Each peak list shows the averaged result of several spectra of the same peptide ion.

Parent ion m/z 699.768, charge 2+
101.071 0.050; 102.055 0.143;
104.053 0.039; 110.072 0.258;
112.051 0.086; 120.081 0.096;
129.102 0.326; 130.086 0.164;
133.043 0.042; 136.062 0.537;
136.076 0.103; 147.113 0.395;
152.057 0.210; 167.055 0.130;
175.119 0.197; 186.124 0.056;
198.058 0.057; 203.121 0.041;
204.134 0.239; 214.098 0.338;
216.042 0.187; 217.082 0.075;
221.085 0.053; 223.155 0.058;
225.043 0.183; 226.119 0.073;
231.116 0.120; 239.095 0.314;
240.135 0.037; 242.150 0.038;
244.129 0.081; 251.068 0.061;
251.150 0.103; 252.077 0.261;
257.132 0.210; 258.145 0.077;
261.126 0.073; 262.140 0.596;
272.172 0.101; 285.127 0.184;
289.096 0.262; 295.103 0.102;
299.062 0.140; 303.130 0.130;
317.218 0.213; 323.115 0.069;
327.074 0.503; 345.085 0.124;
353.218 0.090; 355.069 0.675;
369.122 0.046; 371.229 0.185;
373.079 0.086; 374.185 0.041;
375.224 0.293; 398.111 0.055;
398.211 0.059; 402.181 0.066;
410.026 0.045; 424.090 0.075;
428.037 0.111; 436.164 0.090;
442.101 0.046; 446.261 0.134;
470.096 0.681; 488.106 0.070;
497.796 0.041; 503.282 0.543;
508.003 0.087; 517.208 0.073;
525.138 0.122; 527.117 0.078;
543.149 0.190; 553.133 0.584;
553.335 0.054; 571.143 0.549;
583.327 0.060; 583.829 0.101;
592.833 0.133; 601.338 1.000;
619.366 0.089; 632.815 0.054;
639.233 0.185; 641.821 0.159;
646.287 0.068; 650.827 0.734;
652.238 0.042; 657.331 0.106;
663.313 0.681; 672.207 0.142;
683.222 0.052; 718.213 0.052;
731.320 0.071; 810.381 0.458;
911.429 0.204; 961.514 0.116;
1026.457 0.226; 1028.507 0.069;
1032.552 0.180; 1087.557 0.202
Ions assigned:
m/z 147.11: y1+ +K
m/z 262.14: y2+ +D
m/z 375.22: y3+ +I
m/z 446.26: y4+ +A
m/z 503.28: y5+ +G
m/z 663.31: y6+ +C[Carbamidomethyl]
m/z 810.38: y7+ +F
m/z 911.43: y8+ +T
m/z 1026.46: y9+ +D
m/z 373.08: b2+ +EY[Phospho]
m/z 488.11: b3+ +D
m/z 129.10: y1-H2O+
m/z 130.09: y1-NH3+
m/z 244.13: y2-H2O+
m/z 646.29: y6-NH3+
m/z 355.07: b2-H2O+
m/z 470.10: b3-H2O+
m/z 571.14: b4-H2O+
m/z 718.21: b5-H2O+
m/z 102.06: a1+
m/z 345.09: a2+
m/z 242.15: int(GAI)
m/z 289.10: int(C[Carbamidomethyl]GA)
m/z 402.18: int(C[Carbamidomethyl]GAI)
m/z 436.16: int(FC[Carbamidomethyl]GA)
m/z 120.08: immonium F
m/z 133.04: immonium C(cam)
m/z 136.08: immonium Y
m/z 216.04: immonium Y(ph)
First choice: EY[Phospho]DTFC[Carbamidomethyl]GAIDK (near certain)
Modifications: phosphorylation on Y2 and carbamidomethylation on C6
Formula: C57H84N13O24PS
Bonds covered: 9 of 10
Source protein: Protein MioC (mioC, P03817)
Species: Escherichia coli

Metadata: Derived from Escherichia coli. Precursors were fragmented using HCD.